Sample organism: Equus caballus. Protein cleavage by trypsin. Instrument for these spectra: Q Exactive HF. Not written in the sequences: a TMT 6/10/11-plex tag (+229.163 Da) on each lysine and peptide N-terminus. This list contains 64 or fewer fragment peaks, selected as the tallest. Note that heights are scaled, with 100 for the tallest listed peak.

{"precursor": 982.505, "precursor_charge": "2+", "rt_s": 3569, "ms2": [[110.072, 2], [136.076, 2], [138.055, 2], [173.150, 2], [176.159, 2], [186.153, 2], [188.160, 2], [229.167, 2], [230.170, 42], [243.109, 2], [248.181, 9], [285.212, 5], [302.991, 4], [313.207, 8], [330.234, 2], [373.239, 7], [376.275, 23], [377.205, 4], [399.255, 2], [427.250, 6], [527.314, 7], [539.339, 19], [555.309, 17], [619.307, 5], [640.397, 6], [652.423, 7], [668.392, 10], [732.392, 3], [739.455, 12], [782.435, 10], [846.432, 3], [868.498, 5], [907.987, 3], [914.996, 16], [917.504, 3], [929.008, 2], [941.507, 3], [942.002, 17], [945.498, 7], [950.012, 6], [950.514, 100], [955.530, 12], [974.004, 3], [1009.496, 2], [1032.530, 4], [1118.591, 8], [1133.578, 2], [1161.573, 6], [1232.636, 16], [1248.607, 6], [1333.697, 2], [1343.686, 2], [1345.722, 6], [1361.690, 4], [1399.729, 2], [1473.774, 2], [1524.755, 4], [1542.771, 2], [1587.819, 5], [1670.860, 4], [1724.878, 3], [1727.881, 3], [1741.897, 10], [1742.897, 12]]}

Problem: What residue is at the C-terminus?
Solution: K, lysine.

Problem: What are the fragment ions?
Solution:
  136.076 imm Y
  230.170 intact tag
  376.275 y1
  377.205 b1
  427.250 b2-CH4SO
  539.339 y2
  555.309 b3-CH4SO
  619.307 b3
  652.423 y3
  668.392 b4-CH4SO
  732.392 b4
  739.455 y4
  782.435 b5-CH4SO
  846.432 b5
  868.498 y5
  945.498 b6-CH4SO
  950.514 parent-CH4SO++
  955.530 y6
  974.004 parent-NH3++
  1009.496 b6
  1032.530 b7-CH4SO
  1118.591 y7
  1161.573 b8-CH4SO
  1232.636 y8
  1248.607 b9-CH4SO
  1345.722 y9
  1361.690 b10-CH4SO
  1473.774 y10
  1524.755 b11-CH4SO
  1587.819 y11

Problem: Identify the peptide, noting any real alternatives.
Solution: M(ox)NQINYSESLYK
Confidence: very strong

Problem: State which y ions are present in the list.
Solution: y1, y2, y3, y4, y5, y6, y7, y8, y9, y10 and y11.

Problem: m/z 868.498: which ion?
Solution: Identity of m/z 868.498: y5 - the last 5 residues (ESLYK), charge 1+.

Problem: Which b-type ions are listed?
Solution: b1, b3, b4, b5 and b6.